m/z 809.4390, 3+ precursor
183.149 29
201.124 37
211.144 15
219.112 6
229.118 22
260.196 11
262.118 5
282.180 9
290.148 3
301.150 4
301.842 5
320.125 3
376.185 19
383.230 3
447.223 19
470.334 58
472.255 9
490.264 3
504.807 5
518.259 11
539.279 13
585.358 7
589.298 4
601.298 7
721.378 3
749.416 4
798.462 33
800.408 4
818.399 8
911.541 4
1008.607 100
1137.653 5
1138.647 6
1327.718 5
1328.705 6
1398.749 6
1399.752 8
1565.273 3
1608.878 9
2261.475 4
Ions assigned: 183.149 -> int(PI-CO), 201.124 -> a2, 211.144 -> int(PI), 219.112 -> int(FA), 229.118 -> b2, 260.196 -> y2, 262.118 -> int(AW[+3.9949]), 282.180 -> int(PIA), 290.148 -> int(FAA), 301.150 -> int(AQT), 320.125 -> int(W[+3.9949]E), 376.185 -> b3, 383.230 -> int(TPIA), 447.223 -> b4, 470.334 -> y4, 472.255 -> int(PIAW[+3.9949]), 490.264 -> a5, 504.807 -> y9++, 518.259 -> b5, 539.279 -> int(PINVD), 585.358 -> y5, 589.298 -> b6, 601.298 -> int(PIAW[+3.9949]E), 798.462 -> y7, 800.408 -> b8-H2O, 818.399 -> b8, 911.541 -> y8, 1008.607 -> y9, 1137.653 -> y10, 1138.647 -> y10 isotope, 1327.718 -> y11, 1398.749 -> y12, 1399.752 -> y12 isotope, 1608.878 -> y14
Ranking:
#1 DIFAAAQTPIAW[+3.9949]EPINVDPILK 90%
Explained intensity: 95%
Source protein: Isocitrate dehydrogenase [NAD] subunit 2, mitochondrial (SMACR_00855, A0A8S9A8N9)
Position in protein: 69-90
Organism: Sordaria macrospora
Observed mass: 2425.295 Da
Residues the ladder does not order: D1-I2, Q7-T8, P9-I10, N16-V17, P19-I20, L21-K22

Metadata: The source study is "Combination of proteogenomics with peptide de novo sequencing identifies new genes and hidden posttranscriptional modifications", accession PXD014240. The sample comes from Sordaria macrospora. Recorded for this sample: strain: R19027 (wild type); genotype: wild type; genome: PRJNA391581; material: mycelium; time: 7 days; medium: BMM liquid medium; method: trypsin digestion, pH 8. For digestion, trypsin was used.